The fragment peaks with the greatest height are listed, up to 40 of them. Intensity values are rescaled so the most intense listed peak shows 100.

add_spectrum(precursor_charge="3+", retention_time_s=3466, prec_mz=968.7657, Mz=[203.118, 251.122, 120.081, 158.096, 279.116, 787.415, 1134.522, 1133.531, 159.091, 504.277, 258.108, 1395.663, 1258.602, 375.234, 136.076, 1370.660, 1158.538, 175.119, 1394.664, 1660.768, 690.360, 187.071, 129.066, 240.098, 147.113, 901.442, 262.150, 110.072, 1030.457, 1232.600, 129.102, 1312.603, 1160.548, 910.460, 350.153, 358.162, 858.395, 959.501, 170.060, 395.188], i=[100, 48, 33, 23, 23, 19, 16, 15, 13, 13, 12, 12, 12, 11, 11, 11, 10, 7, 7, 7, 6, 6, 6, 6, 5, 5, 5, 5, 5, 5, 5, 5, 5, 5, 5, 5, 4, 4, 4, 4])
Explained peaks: 251.122 is a2; 120.081 is imm(F); 279.116 is b2; 1133.531 is y8; 159.091 is imm(W); 504.277 is y4; 258.108 is internal QE; 375.234 is y3; 136.076 is imm(Y); 175.119 is y1; 1660.768 is y12; 690.360 is y5; 187.071 is internal GE; 240.098 is internal QE-18; 262.150 is y2; 110.072 is imm(H); 1232.600 is y9
Top hit: FMVGEVSYGSWYQHVQEWWELSR picked at isotope +1
Conf.: 0.65
Alternatives: FMVGEVSYGSWYQ(deam)HVQEWWELSR 0.20; FMVGEVSYGSWYQHVQ(deam)EWWELSR 0.05
Taxon: Homo sapiens
Measured neutral mass: 2903.275 Da (M+1 peak)

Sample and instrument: The sample was prepared from Homo sapiens. Proteins were cut into peptides with trypsin. Fragmented by HCD.